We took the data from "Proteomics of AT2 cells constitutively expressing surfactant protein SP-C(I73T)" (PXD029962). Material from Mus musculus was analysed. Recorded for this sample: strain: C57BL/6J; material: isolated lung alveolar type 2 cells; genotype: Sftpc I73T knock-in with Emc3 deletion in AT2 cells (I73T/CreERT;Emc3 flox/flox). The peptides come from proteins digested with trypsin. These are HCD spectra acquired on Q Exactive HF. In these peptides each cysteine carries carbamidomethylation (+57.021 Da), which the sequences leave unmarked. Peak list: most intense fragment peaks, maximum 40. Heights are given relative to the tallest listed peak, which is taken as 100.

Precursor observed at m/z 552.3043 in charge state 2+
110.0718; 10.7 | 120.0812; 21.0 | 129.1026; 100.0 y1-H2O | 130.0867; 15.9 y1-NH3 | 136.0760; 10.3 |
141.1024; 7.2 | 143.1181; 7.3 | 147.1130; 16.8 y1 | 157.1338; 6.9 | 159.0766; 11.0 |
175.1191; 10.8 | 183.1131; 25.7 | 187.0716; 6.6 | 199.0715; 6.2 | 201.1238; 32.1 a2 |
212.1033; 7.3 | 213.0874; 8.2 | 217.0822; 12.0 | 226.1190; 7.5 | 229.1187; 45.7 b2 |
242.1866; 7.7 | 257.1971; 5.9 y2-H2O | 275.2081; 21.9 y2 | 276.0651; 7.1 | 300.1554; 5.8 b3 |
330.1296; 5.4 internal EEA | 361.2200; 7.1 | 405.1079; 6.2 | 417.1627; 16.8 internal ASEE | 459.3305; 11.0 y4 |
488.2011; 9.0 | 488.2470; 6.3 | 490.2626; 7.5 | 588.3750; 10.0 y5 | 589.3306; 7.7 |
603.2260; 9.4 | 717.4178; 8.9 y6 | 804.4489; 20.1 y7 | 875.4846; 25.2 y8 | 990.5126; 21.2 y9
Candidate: LDASEEAIKK
Confidence: 0.99
Molecular formula: C47H82N12O18
Monoisotopic mass: 1102.5870 Da
Intensity explained: 62%
Measured neutral mass: 1102.594 Da
Termini: one end was not made by the enzyme